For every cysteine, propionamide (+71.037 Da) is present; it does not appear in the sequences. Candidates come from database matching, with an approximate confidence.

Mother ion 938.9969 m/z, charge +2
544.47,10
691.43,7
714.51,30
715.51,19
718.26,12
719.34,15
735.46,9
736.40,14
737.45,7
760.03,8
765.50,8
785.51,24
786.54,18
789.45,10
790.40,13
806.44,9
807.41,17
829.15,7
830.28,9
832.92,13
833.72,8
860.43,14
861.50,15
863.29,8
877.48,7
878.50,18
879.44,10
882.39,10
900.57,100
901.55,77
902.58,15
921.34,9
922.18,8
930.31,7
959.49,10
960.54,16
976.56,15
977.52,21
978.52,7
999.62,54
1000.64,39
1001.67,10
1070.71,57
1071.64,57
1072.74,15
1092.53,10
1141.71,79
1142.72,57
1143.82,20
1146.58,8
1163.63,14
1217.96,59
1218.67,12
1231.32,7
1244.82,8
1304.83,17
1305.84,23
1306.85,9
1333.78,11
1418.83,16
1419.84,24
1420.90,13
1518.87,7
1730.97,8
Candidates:
1) IVN(deam)MNYAAVDAGINALVK 65%
2) IVNMN(deam)YAAVDAGINALVK 30%
The site of the modification is ambiguous.
Protein: Pyruvate:ferredoxin oxidoreductase (pfo, Q183B6)
Protein's organism: Clostridioides difficile
Neutral mass: 1875.979 Da
Marked peaks, assuming the first: 544.47: y5, 714.51: y7, 719.34: b6-NH3, 736.40: b6, 737.45: b6 13C, 785.51: y8, 789.45: b7-H2O, 790.40: b7-NH3, 807.41: b7, 832.92: y16++, 860.43: b8-H2O, 861.50: b8-NH3, 878.50: b8, 879.44: b8 13C, 900.57: y9, 930.31: precursor-H2O++, 959.49: b9-H2O, 960.54: b9-NH3, 977.52: b9, 978.52: b9 13C, 999.62: y10, 1000.64: y10 13C, 1070.71: y11, 1092.53: b10, 1141.71: y12, 1142.72: y12 13C, 1146.58: b11-NH3, 1163.63: b11, 1304.83: y13, 1333.78: b13, 1418.83: y14, 1518.87: b15, 1730.97: b17

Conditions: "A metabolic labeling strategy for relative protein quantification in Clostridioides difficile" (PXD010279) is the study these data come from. Sample species: Clostridioides difficile 630. Sample conditions: strain: 630Δerm; material: cells; extract: cytosolic protein fraction; medium: brain heart infusion (BHI) complex medium; time: late exponential phase; internal standard: 15N-labelled cells grown on 15N-CDCM. The enzyme used for digestion was trypsin. The peptide ions were fragmented by CID; the mass spectrometer was LTQ Orbitrap Velos. Low-resolution MS/MS; allow 0.5 m/z on fragment masses.